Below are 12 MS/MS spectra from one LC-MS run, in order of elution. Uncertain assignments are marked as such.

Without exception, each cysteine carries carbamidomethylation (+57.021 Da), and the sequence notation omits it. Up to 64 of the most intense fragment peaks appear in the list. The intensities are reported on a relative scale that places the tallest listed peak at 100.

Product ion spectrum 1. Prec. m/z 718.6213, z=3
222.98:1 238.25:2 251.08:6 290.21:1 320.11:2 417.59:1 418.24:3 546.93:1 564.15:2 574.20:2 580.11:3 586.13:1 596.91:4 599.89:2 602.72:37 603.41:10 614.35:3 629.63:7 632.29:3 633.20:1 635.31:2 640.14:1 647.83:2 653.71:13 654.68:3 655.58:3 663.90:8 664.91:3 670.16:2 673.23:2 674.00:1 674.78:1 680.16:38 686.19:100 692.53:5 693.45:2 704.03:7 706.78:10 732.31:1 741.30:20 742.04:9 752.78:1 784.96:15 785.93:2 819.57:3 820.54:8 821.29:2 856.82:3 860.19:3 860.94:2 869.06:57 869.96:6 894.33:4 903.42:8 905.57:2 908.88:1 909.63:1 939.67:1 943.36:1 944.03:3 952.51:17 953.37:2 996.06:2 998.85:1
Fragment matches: {"819.57": "y6", "741.30": "y12^2+", "784.96": "y13^2+ +S", "869.06": "y15^2+ +PA", "952.51": "y16^2+ +S(ph)", "251.08": "b2 +SY", "418.24": "b3 +S(ph)", "663.90": "y11-98^2+", "692.53": "y12-98^2+", "903.42": "y16-98^2+", "602.72": "y16-98^3+", "320.11": "b3-98", "632.29": "b7-98", "686.19": "parent-98^3+"}
Candidate sequences:
#1 SYS(ph)PASGPPFS(ph)PRHT(ph)PTK (75%)
#2 SYS(ph)PASGPPFSPRHT(ph)PT(ph)K (15%)
#3 SYS(ph)PASGPPFS(ph)PRHTPT(ph)K (10%)
The doubt is over which residue is modified.
Source protein: Synaptonemal complex protein 2 (Sycp2, Q9CUU3)

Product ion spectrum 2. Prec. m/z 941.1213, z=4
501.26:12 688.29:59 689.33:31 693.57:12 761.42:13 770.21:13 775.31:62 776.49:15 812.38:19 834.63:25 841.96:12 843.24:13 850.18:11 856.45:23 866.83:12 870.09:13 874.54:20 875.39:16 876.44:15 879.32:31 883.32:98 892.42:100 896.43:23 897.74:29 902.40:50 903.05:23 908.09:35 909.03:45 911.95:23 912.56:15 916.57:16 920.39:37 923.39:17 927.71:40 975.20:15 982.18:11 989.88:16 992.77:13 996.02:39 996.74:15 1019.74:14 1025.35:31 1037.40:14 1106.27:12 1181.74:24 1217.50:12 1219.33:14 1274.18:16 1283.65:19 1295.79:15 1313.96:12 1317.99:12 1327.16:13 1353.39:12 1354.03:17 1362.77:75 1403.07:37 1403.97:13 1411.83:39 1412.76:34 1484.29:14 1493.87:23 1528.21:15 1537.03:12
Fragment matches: {"688.29": "y7", "775.31": "y8 +S", "841.96": "y16^2+", "770.21": "b12^2+", "1219.33": "b19^2+", "1283.65": "b20^2+ +Q", "1327.16": "b21^2+ +S", "1362.77": "b22^2+ +A", "1411.83": "b23^2+ +V", "1493.87": "b24^2+ +Y", "1317.99": "b21-18^2+", "1403.07": "b23-18^2+", "1528.21": "b25-18^2+", "1037.40": "y10 or a8", "1537.03": "b25^2+ or b26-98^2+", "916.57": "parent-98^4+", "689.33": "y7 iso1", "776.49": "y8 iso1"}
Candidate sequences:
#1 EWKNNPES(ph)DEETNT(ph)DEETEQSAVYSPSANTAK via the M+1 peak (25%)
#2 EWKNNPES(ph)DEET(ph)NTDEETEQSAVYSPSANTAK via the M+1 peak (20%)
#3 EWKNNPESDEET(ph)NT(ph)DEETEQSAVYSPSANTAK via the M+1 peak (10%)
#4 EWKNNPES(ph)DEETN(deam)T(ph)DEETEQSAVYSPSANTAK (10%)

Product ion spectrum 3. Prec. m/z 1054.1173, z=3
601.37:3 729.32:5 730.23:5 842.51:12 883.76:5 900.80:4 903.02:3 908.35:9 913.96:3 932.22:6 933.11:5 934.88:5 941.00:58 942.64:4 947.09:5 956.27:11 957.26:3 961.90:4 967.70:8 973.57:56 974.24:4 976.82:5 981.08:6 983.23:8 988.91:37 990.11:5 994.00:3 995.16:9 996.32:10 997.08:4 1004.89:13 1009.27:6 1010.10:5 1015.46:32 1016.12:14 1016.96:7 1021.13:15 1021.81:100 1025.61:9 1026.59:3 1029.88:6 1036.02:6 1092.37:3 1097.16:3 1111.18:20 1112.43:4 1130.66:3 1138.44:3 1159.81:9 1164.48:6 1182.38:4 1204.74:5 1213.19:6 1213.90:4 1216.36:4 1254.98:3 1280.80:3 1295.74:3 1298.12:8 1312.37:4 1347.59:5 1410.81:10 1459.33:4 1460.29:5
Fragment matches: {"601.37": "y6", "729.32": "y8 +GA", "842.51": "y9 +I", "1295.74": "y14", "973.57": "y28^3+", "1025.61": "b18^2+", "1159.81": "b21^2+ +GPD", "996.32": "b29^3+", "1298.12": "y25-98^2+", "967.70": "y28-18^3+", "1138.44": "b10-98", "1004.89": "b19-98^2+", "1111.18": "b21-98^2+", "941.00": "b17-98^2+ or y28-98^3+", "1410.81": "y15 or y28-98^2+", "1021.81": "parent-98^3+"}
Candidate sequences:
#1 IEPGAS(ph)T(ph)PRS(ph)AASREDLAGPDIGASPQGGR (30%)
#2 IEPGAST(ph)PRS(ph)AAS(ph)REDLAGPDIGASPQGGR (25%)
#3 IEPGAS(ph)T(ph)PRSAAS(ph)REDLAGPDIGASPQGGR (20%)
#4 IEPGAS(ph)TPRS(ph)AAS(ph)REDLAGPDIGASPQGGR (10%)
The doubt is over which residue is modified.

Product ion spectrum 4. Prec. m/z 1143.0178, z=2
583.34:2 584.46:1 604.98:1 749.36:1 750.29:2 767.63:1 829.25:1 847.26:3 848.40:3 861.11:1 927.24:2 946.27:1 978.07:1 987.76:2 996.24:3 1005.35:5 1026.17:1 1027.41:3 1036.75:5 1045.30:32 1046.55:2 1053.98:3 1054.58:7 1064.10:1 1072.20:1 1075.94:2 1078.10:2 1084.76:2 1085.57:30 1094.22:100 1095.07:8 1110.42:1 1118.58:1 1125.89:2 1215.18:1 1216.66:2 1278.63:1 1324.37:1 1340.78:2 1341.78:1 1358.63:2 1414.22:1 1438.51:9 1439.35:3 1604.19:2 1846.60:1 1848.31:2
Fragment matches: {"750.29": "y6", "847.26": "y7 +P", "1045.30": "y9 +VV", "1085.57": "y18^2+", "1438.51": "b12", "1005.35": "b17^2+", "749.36": "y7-98", "1027.41": "y9-18", "1118.58": "y11-98", "1036.75": "y18-98^2+", "604.98": "b5-98", "1094.22": "parent-98^2+", "1439.35": "b12 iso1"}
Candidate sequences:
#1 DRS(ph)PS(ph)PLRGNVVPS(ph)PLPTR (90%)
Precursor mass error: +1.9 ppm
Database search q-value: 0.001
Source protein: Calcium-regulated heat stable protein 1 (Carhsp1, Q9CR86)

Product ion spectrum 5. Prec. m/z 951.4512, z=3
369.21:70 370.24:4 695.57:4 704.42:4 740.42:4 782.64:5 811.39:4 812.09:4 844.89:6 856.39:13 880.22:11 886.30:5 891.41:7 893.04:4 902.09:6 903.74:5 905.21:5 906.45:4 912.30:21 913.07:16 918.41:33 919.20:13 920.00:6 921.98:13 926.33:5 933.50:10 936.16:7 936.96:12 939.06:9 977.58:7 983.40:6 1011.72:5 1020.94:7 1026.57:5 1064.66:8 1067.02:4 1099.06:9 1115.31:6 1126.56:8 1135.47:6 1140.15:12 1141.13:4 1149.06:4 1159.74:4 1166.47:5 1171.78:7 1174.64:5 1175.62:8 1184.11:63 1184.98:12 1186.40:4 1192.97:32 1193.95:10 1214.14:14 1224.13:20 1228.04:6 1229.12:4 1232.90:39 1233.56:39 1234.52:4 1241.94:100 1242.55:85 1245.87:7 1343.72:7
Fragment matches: no ion series assigned
Candidate sequences: unassigned

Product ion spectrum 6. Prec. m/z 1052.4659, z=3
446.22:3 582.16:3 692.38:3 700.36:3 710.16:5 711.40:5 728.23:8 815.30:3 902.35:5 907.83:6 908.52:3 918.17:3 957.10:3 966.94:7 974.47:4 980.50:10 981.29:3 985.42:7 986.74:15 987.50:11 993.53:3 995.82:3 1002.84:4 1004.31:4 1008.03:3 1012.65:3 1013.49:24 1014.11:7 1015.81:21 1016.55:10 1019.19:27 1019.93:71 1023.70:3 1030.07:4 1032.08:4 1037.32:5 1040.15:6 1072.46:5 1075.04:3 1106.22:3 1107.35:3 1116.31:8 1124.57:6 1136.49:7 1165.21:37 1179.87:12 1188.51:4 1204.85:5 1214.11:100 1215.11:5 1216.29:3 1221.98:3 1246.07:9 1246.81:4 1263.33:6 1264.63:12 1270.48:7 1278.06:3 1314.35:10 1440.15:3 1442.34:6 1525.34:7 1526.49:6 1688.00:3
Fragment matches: {"446.22": "y4", "1037.32": "y9", "1525.34": "y13", "1015.81": "y18^2+", "1072.46": "y19^2+ +I", "1165.21": "y21^2+ +AD", "1214.11": "y22^2+ +P", "1270.48": "y23^2+ +I", "1314.35": "y24^2+ +S", "728.23": "b8", "1124.57": "b12", "815.30": "b17^2+", "1188.51": "b23^2+", "1440.15": "b28^2+", "918.17": "y17-98^2+", "1116.31": "y21-98^2+", "710.16": "b8-18", "1107.35": "b12-17", "1075.04": "b22-98^2+", "1264.63": "a14", "1179.87": "b23-17^2+ or b23-18^2+", "1019.93": "parent-98^3+", "1526.49": "y13 iso1"}
Candidate sequences:
#1 LASGAQSIPADIPAHAEGPS(ph)S(ph)EEEGFAVEK via the M+1 peak (99%)
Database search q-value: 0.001
Source protein: Coordinator of PRMT5 and differentiation stimulator (Coprs, Q9CQ13)

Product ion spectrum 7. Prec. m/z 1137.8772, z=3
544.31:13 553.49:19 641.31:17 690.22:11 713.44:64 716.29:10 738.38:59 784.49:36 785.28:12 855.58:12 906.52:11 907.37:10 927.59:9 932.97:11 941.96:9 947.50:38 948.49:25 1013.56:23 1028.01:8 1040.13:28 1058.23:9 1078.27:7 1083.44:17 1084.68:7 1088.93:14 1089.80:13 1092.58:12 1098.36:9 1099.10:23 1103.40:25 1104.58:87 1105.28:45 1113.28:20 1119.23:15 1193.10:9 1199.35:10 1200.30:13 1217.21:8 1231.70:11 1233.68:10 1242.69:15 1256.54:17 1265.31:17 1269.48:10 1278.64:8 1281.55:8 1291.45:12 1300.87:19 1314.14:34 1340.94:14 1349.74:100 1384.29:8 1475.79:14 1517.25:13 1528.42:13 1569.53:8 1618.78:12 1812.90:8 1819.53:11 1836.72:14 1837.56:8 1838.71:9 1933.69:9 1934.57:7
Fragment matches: {"713.44": "y6", "784.49": "y7 +A", "855.58": "y8 +A", "1013.56": "y10 +SA", "941.96": "y20^2+", "1103.40": "b11", "1199.35": "b26^2+", "1278.64": "b28^2+ +SA", "1314.14": "b29^2+ +A", "1349.74": "b30^2+ +A", "1618.78": "b35^2+", "1265.31": "b29-98^2+", "1300.87": "b30-98^2+", "1569.53": "b35-98^2+", "906.52": "y19^2+ or b21-98^2+", "1269.48": "b13-18 or b28-18^2+", "1104.58": "parent-98^3+"}
Candidate sequences:
#1 DGPGLGRS(ph)PGEPSAAVAPAAAGCEAASAAAPAALWR via the M+1 peak (85%)
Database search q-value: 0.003
Source protein: NAD-dependent protein deacetylase sirtuin-1 (Sirt1, Q923E4)

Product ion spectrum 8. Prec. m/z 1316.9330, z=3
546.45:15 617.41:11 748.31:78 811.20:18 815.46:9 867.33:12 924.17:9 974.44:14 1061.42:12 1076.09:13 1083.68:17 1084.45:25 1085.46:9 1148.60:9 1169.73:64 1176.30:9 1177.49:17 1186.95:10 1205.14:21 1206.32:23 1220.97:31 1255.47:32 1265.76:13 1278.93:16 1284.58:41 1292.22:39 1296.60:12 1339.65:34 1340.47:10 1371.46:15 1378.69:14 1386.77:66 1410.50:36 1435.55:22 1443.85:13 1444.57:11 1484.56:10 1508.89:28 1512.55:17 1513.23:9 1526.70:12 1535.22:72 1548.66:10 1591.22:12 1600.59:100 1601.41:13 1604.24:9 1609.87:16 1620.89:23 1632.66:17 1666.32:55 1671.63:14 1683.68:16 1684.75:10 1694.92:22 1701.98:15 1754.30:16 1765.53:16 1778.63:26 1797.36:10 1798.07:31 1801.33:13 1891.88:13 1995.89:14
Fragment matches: no ion series assigned
Candidate sequences: not identified

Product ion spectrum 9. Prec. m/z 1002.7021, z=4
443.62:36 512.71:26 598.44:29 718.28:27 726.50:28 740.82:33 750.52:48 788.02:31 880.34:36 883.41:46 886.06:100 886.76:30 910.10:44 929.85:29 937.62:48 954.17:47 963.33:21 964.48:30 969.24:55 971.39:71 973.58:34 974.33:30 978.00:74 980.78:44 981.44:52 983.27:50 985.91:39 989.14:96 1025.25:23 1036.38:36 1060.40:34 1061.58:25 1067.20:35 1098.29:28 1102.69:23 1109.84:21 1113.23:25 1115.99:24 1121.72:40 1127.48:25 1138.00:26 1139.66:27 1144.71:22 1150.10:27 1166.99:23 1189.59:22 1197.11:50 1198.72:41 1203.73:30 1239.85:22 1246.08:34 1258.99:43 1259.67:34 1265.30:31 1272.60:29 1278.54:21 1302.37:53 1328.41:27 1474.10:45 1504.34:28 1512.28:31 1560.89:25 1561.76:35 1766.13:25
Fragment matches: {"718.28": "y6", "886.06": "y8 +PA", "443.62": "y8^2+", "1060.40": "y10 +SS", "1197.11": "y23^2+", "1302.37": "y37^3+", "910.10": "b8", "1121.72": "b20^2+", "1474.10": "b28^2+", "963.33": "b9-18", "1115.99": "b21-98^2+", "1144.71": "b22-98^2+", "1328.41": "b25-18^2+", "1512.28": "b30-98^2+", "883.41": "y18^2+ or b9-98", "1560.89": "b30^2+ or b31-98^2+", "978.00": "parent-98^4+", "1061.58": "y10 iso1"}
Candidate sequences:
#1 TIS(ph)AQDTLAYATALLNEKEQSGSSNGSESSPANENGER via the M+1 peak (55%)
#2 TISAQDT(ph)LAYATALLNEKEQSGSSNGSESSPANENGER via the M+1 peak (20%)
#3 T(ph)ISAQDTLAYATALLNEKEQSGSSNGSESSPANENGER via the M+1 peak (10%)
The doubt is over which residue is modified.
Source protein: Ubiquitin carboxyl-terminal hydrolase 24 (Usp24, B1AY13)

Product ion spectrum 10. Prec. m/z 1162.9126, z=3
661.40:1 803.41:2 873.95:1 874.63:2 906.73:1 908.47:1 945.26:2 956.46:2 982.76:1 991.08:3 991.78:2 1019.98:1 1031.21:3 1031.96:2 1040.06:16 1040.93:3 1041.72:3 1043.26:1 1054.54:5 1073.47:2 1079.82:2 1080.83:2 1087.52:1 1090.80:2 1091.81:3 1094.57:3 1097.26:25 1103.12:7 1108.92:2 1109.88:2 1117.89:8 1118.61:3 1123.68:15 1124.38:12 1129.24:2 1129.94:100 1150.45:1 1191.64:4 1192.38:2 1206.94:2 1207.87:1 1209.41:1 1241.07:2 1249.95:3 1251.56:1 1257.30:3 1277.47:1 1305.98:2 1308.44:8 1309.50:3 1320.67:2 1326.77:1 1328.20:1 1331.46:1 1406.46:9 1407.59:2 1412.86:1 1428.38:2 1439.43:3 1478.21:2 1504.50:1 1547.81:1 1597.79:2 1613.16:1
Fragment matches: {"803.41": "y8", "1073.47": "y11 +QAA", "1040.06": "y20^2+", "1117.89": "y22^2+ +GV", "1191.64": "y23^2+ +F", "1124.38": "y32^3+", "1406.46": "b13", "991.08": "y20-98^2+", "1308.44": "b13-98", "1257.30": "b24-98^2+", "1129.94": "parent-98^3+", "1309.50": "b13-98 iso1", "1407.59": "b13 iso1"}
Candidate sequences:
#1 ILS(ph)DVTHSAVFGVPASKS(ph)TQLLQAAAAEASLNK via the M+2 peak (30%)
#2 ILS(ph)DVTHSAVFGVPAS(ph)KSTQLLQAAAAEASLNK via the M+2 peak (20%)
#3 ILS(ph)DVTHSAVFGVPASKST(ph)QLLQAAAAEASLNK via the M+2 peak (15%)
#4 ILSDVT(ph)HSAVFGVPASKS(ph)TQLLQAAAAEASLNK via the M+2 peak (10%)
The doubt is over which residue is modified.

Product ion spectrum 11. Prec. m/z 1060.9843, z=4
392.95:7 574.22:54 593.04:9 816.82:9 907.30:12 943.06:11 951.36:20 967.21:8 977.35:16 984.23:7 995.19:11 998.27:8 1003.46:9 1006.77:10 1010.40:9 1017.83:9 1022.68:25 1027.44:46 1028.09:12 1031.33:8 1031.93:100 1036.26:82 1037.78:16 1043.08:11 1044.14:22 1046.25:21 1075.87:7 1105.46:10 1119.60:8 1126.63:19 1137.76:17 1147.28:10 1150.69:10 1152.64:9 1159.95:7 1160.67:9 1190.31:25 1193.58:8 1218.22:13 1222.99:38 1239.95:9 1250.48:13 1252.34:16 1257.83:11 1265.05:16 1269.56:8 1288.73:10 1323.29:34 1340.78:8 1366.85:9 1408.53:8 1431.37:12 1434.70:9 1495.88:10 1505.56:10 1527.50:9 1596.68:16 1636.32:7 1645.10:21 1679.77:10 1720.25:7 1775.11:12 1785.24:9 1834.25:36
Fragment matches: {"574.22": "y5", "392.95": "y7^2+ +PL", "951.36": "y8 +S(ph)", "1075.87": "y18^2+", "1218.22": "y21^2+ +DLG", "1431.37": "y25^2+", "1505.56": "y26^2+ +F", "907.30": "b8", "1017.83": "b18^2+", "1046.25": "b19^2+ +G", "1159.95": "b21^2+ +LD", "1323.29": "b23^2+ +YY", "1366.85": "b24^2+ +S", "1645.10": "b29^2+", "1834.25": "b32^2+ +S(ph)PL", "984.23": "y9-98", "1003.46": "b9-18", "1596.68": "b29-98^2+", "1636.32": "b29-18^2+", "1679.77": "b30-98^2+", "1785.24": "b32-98^2+", "1036.26": "parent-98^4+"}
Candidate sequences:
#1 FIPKPQPVNPLFQDSPDLGLDYYSGDS(ph)SMS(ph)PLPSQSR via the M+1 peak (30%)
#2 FIPKPQPVNPLFQDSPDLGLDYYS(ph)GDSSMS(ph)PLPSQSR via the M+1 peak (20%)
#3 FIPKPQPVNPLFQDSPDLGLDYYSGDSS(ph)MS(ph)PLPSQSR via the M+1 peak (20%)
#4 FIPKPQPVNPLFQDS(ph)PDLGLDYYSGDSSMS(ph)PLPSQSR via the M+1 peak (5%)
The doubt is over which residue is modified.

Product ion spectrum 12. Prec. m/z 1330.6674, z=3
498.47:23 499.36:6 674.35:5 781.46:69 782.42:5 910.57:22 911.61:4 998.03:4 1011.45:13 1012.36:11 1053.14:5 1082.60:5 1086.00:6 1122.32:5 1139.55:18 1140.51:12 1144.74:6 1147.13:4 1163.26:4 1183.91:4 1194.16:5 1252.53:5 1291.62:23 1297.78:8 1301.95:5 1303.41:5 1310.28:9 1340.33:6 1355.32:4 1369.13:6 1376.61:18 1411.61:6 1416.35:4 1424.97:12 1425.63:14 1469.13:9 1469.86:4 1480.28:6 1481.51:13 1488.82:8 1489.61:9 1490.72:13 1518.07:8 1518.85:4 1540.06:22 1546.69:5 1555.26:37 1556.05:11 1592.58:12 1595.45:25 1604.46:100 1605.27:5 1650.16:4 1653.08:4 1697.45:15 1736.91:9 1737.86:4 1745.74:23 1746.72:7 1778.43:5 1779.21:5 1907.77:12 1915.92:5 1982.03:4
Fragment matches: {"498.47": "y4", "781.46": "y7 +PGE", "910.57": "y8 +E", "1011.45": "y9 +T", "1082.60": "y10 +A", "1139.55": "y11 +G", "1252.53": "y12 +L", "1982.03": "y19", "1469.13": "y29^2+", "1518.07": "y30^2+ +P", "1778.43": "y35^2+", "674.35": "b7", "1194.16": "b24^2+", "1425.63": "b28^2+", "1489.61": "b30^2+ +GA", "1540.06": "b31^2+ +T", "1604.46": "b32^2+ +E", "1653.08": "b33^2+ +P", "1907.77": "b38^2+", "1053.14": "b22-98^2+", "1416.35": "b28-18^2+", "1480.28": "b30-18^2+", "1490.72": "b31-98^2+", "1555.26": "b32-98^2+", "1595.45": "b32-18^2+", "1376.61": "y26^2+ or b28-98^2+", "1592.58": "y31-18^2+ or y31-17^2+", "1736.91": "b35-18^2+ or a18", "1745.74": "b35^2+ or b36-98^2+", "499.36": "y4 iso1", "782.42": "y7 iso1", "911.61": "y8 iso1", "1140.51": "y11 iso1"}
Candidate sequences:
#1 VFADGLALS(ph)PAGGAADRDELPVLADAYLGATEPGEPLLR via the M+2 peak (99%)
Source protein: Tesmin (Tesmin, Q9WTJ6)

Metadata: Organism(s): Mus musculus. Recorded for this sample: run type: fraction series; material: testis; extract: phosphopeptides, SCX-IMAC enrichment; fraction: 5. Cleaved with trypsin. The mass spectrometer used was LTQ Orbitrap, with CID as the fragmentation method. Fragment tolerance: 0.5 m/z.